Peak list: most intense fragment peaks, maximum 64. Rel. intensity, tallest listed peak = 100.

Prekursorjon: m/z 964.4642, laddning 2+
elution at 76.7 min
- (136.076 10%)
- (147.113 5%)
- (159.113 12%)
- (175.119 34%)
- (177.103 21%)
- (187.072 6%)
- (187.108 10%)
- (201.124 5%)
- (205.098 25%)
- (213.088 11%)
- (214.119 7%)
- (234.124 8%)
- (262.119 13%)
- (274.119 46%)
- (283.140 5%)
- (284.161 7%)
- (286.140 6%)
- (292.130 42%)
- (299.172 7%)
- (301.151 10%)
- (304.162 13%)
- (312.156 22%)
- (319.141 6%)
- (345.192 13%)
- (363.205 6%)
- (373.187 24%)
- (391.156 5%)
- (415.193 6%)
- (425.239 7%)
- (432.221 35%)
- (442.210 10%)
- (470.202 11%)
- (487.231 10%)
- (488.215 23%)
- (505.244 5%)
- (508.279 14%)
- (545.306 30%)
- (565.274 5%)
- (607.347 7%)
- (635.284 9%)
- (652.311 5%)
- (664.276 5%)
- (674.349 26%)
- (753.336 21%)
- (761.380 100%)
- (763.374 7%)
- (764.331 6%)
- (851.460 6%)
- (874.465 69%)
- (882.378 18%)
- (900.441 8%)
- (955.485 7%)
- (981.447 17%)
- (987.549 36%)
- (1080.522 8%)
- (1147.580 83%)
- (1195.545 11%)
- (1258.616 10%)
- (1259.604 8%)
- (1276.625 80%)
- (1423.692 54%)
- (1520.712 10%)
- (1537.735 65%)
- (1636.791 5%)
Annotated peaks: 175.12 [y1], 304.16 [y2], 432.22 [y3], 545.31 [y4], 674.35 [y5], 761.38 [y6], 874.47 [y7], 987.55 [y8], 1147.58 [y9], 1276.63 [y10], 1423.69 [y11], 1537.74 [y12], 1636.79 [y13], 205.10 [b2], 292.13 [b3], 505.24 [b5], 652.31 [b6], 415.19 [y3-NH3], 1258.62 [y10-H2O], 1259.60 [y10-NH3], 1520.71 [y12-NH3], 274.12 [b3-H2O], 373.19 [b4-H2O], 487.23 [b5-H2O], 488.22 [b5-NH3], 635.28 [b6-NH3], 764.33 [b7-NH3], 177.10 [a2], 159.11 [int SV-CO], 187.11 [int SV], 201.12 [int LS], 214.12 [int VN], 234.12 [int NF-CO], 262.12 [int NF], 283.14 [int SVN-H2O], 301.15 [int SVN], 391.16 [int NFE]
Assignment: GFSVNFEC(cam)LLSEIQER 0.99
Modifications: carbamidomethylation on C8 | Formula: C84H130N22O28S | Calculated monoisotopic mass: 1926.9146 Da | Error: -0.4 ppm | Cleavages seen: 14 of 15 | Measured neutral mass: 1926.914 Da | Stretches of unproven order: G1-F2

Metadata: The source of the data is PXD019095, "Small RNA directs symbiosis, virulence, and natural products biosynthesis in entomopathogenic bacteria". The sample originates from Photorhabdus laumondii. Digestion: trypsin. Acquired on Q Exactive.